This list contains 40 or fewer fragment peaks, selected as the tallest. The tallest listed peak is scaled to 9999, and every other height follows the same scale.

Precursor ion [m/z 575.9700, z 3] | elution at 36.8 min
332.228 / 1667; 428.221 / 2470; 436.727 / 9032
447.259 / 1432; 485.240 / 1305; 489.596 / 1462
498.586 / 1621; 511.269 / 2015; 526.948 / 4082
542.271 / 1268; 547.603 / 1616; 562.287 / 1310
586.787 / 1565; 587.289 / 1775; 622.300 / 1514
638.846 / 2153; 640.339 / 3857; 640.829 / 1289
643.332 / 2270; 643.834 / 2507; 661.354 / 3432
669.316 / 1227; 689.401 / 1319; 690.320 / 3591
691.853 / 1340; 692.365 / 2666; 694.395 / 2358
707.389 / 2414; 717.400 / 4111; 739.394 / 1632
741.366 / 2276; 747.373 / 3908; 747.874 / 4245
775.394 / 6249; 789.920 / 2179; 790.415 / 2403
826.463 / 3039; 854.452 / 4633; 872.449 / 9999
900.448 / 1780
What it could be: {"FIT[Dehydrated]PIYHPNVDDKGK": "probable, 85%", "none of these": "unlikely, 15%"}
PTMs: dehydration on T3
Monoisotopic mass: 1724.8886 Da
Mass error: -0.3 ppm
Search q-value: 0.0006
Measured neutral mass: 1724.888 Da
Residues the ladder does not order: I2-T3, K13-G14
Assignments: {"y3": 332.228, "y8-NH3²⁺": 428.221, "y8²⁺": 436.727, "y4": 447.259, "int(PIYH)": 511.269, "y14³⁺": 526.948, "y5": 562.287, "y10²⁺": 586.787, "y10²⁺ iso1": 587.289, "b11²⁺": 640.339, "y11²⁺": 643.332, "y11²⁺ iso1": 643.834, "y6": 661.354, "a6": 689.401, "y12²⁺": 691.853, "b6": 717.400, "y7": 775.394, "y14²⁺": 789.920, "b14²⁺": 790.415, "a7": 826.463, "b7": 854.452, "y8": 872.449}

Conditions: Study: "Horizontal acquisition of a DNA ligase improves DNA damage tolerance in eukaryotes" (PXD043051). Sampled organism(s): Adineta vaga. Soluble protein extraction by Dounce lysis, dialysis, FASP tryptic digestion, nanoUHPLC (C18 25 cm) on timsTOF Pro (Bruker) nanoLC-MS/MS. The sample: material: whole animal soluble protein extract. Cleaved with trypsin. Spectra from timsTOF Pro.